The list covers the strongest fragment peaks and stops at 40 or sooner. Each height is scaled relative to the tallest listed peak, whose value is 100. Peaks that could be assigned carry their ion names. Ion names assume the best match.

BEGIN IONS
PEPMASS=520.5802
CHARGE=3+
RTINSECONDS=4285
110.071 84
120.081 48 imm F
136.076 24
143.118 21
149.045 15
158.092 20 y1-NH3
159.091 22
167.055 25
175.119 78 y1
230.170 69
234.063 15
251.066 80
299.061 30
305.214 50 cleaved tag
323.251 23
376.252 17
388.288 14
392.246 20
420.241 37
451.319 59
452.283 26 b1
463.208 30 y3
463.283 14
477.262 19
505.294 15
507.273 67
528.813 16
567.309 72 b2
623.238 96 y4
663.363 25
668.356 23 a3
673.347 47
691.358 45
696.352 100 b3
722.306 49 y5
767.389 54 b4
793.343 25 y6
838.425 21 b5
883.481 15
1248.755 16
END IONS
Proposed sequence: (+304.21)-FDEAAVC(+57.02)C(+57.02)QR
Chance of being right: 0.99
Modified residues: a TMTpro tag on the N-terminus, carbamidomethylation on C7 and carbamidomethylation on C8
Formula: C58[13C]7H103N17[15N]2O21S2
Monoisotopic mass: 1558.7193 Da
Matched intensity: 45%
Species: Homo sapiens
Precursor neutral mass: 1558.719 Da
Order taken from the database: C8-Q9

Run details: The sample derives from Homo sapiens. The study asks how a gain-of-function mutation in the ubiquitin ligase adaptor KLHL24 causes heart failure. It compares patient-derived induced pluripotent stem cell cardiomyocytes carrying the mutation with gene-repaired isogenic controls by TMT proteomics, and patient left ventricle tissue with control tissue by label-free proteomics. The enzyme used for digestion was trypsin. Run on Orbitrap Exploris 480, fragmented with HCD.